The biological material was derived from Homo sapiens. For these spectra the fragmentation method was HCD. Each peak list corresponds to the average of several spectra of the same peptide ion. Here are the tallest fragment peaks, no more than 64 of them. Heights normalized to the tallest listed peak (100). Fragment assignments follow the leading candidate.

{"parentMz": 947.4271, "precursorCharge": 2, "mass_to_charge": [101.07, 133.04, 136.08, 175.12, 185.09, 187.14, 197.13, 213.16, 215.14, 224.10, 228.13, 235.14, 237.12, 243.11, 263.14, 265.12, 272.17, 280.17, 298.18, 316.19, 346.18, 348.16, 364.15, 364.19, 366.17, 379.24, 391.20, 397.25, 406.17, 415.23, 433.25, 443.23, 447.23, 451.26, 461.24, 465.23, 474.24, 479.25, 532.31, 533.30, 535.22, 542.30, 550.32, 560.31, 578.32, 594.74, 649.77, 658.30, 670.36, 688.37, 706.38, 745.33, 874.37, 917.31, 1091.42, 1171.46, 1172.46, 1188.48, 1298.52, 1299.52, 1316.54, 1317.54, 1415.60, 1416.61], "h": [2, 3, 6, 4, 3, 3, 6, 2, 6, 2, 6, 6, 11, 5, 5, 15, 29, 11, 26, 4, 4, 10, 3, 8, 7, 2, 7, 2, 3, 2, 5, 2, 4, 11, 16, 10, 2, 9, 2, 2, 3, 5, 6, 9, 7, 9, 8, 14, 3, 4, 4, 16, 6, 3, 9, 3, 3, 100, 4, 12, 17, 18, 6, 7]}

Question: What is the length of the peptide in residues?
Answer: The peptide has 16 residues.

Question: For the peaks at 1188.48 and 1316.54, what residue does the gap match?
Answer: gap=128.06; residue=glutamine (Q); residue mass=128.06

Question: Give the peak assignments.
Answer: 175.12 y1 +R | 272.17 y2 +P | 658.30 y5 +PC[Carbamidomethyl]E | 745.33 y6 +S | 874.37 y7 +E | 1091.42 y9 +GC[Carbamidomethyl] | 1188.48 y10 +P | 594.74 y10^2 | 1316.54 y11 +Q | 1415.60 y12 +V | 215.14 b2 +LT | 316.19 b3 +T | 479.25 b4 +Y | 578.32 b5 +V | 706.38 b6 +Q | 1171.46 y10-NH3 | 1298.52 y11-H2O | 1299.52 y11-NH3 | 649.77 y11-H2O^2 | 197.13 b2-H2O | 298.18 b3-H2O | 461.24 b4-H2O | 560.31 b5-H2O | 688.37 b6-H2O | 187.14 a2 | 451.26 a4 | 550.32 a5 | 185.09 int. SP | 228.13 int. VQ | 235.14 int. YV-CO | 237.12 int. TY-CO | 263.14 int. YV | 265.12 int. TY | 346.18 int. TYV-H2O | 348.16 int. TTY-H2O | 364.19 int. TYV | 366.17 int. TTY | 391.20 int. YVQ | 465.23 int. TTYV | 101.07 Q immonium | 133.04 C(cam) immonium | 136.08 Y immonium | 1172.46 y10-NH3 13C | 1317.54 y11 13C | 1416.61 y12 13C

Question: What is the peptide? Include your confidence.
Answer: LTTYVQPGC[Carbamidomethyl]ESPC[Carbamidomethyl]EPR (very strong, 99%)